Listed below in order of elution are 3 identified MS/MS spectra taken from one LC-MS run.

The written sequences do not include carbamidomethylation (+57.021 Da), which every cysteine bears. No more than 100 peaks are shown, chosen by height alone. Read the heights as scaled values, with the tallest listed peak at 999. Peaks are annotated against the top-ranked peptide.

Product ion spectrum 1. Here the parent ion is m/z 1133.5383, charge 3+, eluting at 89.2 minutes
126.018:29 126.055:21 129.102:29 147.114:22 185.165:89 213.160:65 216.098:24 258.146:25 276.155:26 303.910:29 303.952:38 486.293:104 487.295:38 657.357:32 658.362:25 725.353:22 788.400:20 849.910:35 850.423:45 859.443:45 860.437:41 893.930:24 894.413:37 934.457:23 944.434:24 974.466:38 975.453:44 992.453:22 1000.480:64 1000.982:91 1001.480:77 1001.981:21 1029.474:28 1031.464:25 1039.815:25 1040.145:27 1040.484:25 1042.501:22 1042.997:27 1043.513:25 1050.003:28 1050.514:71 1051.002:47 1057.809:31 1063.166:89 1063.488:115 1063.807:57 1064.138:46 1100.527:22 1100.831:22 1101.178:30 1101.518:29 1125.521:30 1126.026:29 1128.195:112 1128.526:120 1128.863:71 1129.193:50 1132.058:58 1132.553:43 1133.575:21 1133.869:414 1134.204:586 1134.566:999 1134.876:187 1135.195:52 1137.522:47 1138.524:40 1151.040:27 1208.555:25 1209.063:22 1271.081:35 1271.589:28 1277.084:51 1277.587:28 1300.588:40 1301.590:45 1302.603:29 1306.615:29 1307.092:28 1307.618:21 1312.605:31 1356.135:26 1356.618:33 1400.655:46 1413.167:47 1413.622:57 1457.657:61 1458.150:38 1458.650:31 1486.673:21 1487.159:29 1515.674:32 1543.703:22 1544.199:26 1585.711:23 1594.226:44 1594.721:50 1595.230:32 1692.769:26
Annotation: y1 +K (147.114) | y2 +E (276.155) | y4 +PL (486.293) | y6 +GN (657.357) | y7 +M (788.400) | y8 +A (859.443) | y9 +D (974.466) | y10 +Y (1137.522) | y11 +Y (1300.588) | b2 +VI (213.160) | b14 (1585.711) | b15++ +L (849.910) | b18++ +SVD (1000.480) | b19++ +V (1050.003) | y1-H2O (129.102) | y2-H2O (258.146) | b17-NH3++ (934.457) | a2 (185.165) | y4 isotope (487.295) | y6 isotope (658.362) | b18++ isotope (1000.982) | b18++ 2nd isotope (1001.480) | b18++ 3rd isotope (1001.981) | y10 isotope (1138.524) | y11 isotope (1301.590) | y11 2nd isotope (1302.603)
Shortlist:
* VITNFNSAHDTDRNLSVDVYYDAMGNPLEK (confidence 0.99)
Modified residues: none; Theoretical neutral mass: 3397.5885 Da; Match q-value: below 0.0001; From protein: Protein-glutamine gamma-glutamyltransferase E (Tgm3, Q08189); Measured neutral mass: 3397.593 Da

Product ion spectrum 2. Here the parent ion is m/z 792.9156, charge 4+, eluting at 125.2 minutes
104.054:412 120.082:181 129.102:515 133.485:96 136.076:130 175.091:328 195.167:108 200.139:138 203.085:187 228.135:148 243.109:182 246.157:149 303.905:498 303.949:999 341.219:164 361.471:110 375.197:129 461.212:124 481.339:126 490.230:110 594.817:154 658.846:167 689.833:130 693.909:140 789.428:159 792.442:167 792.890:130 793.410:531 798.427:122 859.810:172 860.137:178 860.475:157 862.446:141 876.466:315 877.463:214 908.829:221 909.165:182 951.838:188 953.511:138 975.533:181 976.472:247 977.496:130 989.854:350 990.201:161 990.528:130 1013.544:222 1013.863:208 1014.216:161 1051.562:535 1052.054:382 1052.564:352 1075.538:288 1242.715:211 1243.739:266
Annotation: y2 +AR (246.157) | y3 +E (375.197) | y4 +D (490.230) | y9 (976.472) | y10 +V (1075.538) | y11++ +L (594.817) | y12++ +Q (658.846) | y17++ (953.511) | y19++ +PV (1051.562) | y21+++ +YK (798.427) | y23+++ +AL (859.810) | y24+++ +F (908.829) | b2 +MA (203.085) | a2 (175.091) | QLV internal (341.219) | immonium M (104.054) | immonium F (120.082) | immonium Y (136.076) | y23+++ isotope (860.137) | y23+++ 2nd isotope (860.475) | y24+++ isotope (909.165)
Shortlist:
* MANQFALYKPVTDLFLQLVDSGKVDEAR (confidence 0.90)
Modified residues: none; Theoretical neutral mass: 3167.6325 Da; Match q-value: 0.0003; From protein: Leucine-rich PPR motif-containing protein, mitochondrial (Lrpprc, Q6PB66); Measured neutral mass: 3167.633 Da

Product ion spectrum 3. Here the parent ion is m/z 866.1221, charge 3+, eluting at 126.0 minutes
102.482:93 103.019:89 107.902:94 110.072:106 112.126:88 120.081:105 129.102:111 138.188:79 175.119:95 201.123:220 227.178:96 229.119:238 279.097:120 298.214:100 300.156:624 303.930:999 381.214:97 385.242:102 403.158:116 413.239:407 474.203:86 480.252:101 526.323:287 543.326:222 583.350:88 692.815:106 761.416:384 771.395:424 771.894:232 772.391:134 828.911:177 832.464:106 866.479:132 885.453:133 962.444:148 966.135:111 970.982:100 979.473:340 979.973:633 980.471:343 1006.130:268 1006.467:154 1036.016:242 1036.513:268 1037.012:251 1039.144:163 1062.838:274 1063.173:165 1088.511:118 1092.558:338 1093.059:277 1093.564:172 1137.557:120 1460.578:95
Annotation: y1 +R (175.119) | y5 (543.326) | y10 (1088.511) | y14++ (771.395) | y15++ +D (828.911) | y16++ +L (885.453) | y18++ +GM (979.473) | y19++ +L (1036.016) | y20++ +L (1092.558) | b2 +DL (229.119) | b3 +A (300.156) | b4 +I (413.239) | b5 +L (526.323) | y18-NH3++ (970.982) | a2 (201.123) | a4 (385.242) | IL internal (227.178) | LAI internal (298.214) | y14++ isotope (771.894) | y14++ 2nd isotope (772.391) | y18++ isotope (979.973) | y18++ 2nd isotope (980.471) | y19++ isotope (1036.513) | y19++ 2nd isotope (1037.012) | y20++ isotope (1093.059) | y20++ 2nd isotope (1093.564)
Shortlist:
* DLAILLGMLDPVEKDANNMPVTAR (confidence 0.90)
Modified residues: none; Theoretical neutral mass: 2595.3400 Da; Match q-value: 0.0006; From protein: Peroxiredoxin-6 (Prdx6, Q6A0D0); Measured neutral mass: 2595.344 Da

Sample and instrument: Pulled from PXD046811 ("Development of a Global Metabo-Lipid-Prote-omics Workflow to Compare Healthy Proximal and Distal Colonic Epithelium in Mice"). The sample originates from Mus musculus. Recorded for this sample: genotype: wild type; health: healthy. The proteins had been digested by trypsin. The mass spectrometer used was Q Exactive HF-X, with HCD as the fragmentation method.